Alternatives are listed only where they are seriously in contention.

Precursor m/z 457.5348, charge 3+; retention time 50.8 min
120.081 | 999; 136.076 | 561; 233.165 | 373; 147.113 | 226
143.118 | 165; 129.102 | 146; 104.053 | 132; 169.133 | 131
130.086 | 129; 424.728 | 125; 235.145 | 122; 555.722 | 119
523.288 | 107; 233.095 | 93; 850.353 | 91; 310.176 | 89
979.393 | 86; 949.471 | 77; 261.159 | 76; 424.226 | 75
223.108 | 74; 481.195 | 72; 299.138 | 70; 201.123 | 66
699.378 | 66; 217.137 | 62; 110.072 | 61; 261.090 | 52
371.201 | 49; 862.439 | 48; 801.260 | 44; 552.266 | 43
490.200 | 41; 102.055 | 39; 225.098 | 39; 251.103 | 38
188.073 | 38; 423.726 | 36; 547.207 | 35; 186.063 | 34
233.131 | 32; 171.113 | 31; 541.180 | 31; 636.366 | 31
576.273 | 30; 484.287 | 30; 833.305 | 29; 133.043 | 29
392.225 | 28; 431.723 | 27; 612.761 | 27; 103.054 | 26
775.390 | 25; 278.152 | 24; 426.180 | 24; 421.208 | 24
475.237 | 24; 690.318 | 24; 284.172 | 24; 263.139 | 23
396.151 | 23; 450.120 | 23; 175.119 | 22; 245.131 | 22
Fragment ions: 102.06: imm. E, 104.05: imm. M, 110.07: imm. H, 120.08: imm. F, 129.10: y1-H2O, 130.09: y1-NH3, 133.04: imm. C(cam), 136.08: imm. Y, 147.11: y1, 217.14: int. LM-CO, 233.10: int. ME-CO, 233.17: a2, 245.13: int. LM, 261.09: int. ME, 261.16: b2, 310.18: y2, 421.21: y3-H2O, 481.20: y7-H2O²⁺, 490.20: y7²⁺, 541.18: int. EC[Carbamidomethyl]NH, 547.21: y8-NH3²⁺, 555.72: y8²⁺, 576.27: y4, 690.32: y5, 850.35: y6, 979.39: y7
Candidate: FLMEC[Carbamidomethyl]NHEYK
Confidence in the match: 0.99
Modified residues: carbamidomethylation on C5
Monoisotopic mass: 1369.5795 Da
Intensity explained: 65%
Bonds covered: 7 of 9
Source protein: Sorting nexin-9 (SNX9, Q9Y5X1)
Measured neutral mass: 1369.583 Da

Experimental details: Sample from Homo sapiens. Conditions of this sample: material: peripheral blood mononuclear cell nuclear extract; treatment: none (nuclear proteome); extract: nuclear extract, FASP digest; method: label-free, SAX fractionation; fraction: SAX pH 6. Acquired with HCD fragmentation.